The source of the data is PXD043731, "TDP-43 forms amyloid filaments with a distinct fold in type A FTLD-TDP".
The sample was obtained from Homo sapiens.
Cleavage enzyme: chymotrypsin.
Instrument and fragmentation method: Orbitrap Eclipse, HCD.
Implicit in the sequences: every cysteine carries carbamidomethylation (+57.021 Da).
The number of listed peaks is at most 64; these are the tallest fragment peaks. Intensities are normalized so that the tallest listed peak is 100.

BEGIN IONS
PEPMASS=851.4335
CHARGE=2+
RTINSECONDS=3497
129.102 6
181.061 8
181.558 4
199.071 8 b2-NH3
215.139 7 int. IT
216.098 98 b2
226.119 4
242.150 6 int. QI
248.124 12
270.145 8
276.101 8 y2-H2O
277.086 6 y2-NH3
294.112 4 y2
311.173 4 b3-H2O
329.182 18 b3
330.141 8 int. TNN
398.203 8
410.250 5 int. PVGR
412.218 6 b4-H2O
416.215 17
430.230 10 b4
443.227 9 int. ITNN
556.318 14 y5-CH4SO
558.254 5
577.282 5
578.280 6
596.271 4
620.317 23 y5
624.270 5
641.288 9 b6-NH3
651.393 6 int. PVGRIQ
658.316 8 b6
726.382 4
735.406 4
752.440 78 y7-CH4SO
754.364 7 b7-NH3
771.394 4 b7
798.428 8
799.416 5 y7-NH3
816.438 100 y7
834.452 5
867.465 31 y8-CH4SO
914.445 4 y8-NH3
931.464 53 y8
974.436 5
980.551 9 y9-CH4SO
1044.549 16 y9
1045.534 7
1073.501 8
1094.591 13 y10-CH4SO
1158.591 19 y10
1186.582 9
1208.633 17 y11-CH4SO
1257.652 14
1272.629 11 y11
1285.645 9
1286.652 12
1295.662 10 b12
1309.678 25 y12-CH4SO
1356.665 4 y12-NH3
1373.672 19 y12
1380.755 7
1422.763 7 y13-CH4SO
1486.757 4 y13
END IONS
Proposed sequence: SQITNNIDPVGRIQM[+15.9949]
Conf.: 0.99
Modified residues: oxidation on M15 | Elemental formula: C70H120N22O25S | Precursor mass error: +0.5 ppm | Matched intensity: 79% | Backbone bonds with an ion: 10 of 14 | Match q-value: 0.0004 | Source protein: Guanine nucleotide-binding protein G(I)/G(S)/G(T) subunit beta-1 (GNB1, P62873) | Position in protein: 31-45 | Taxon: Homo sapiens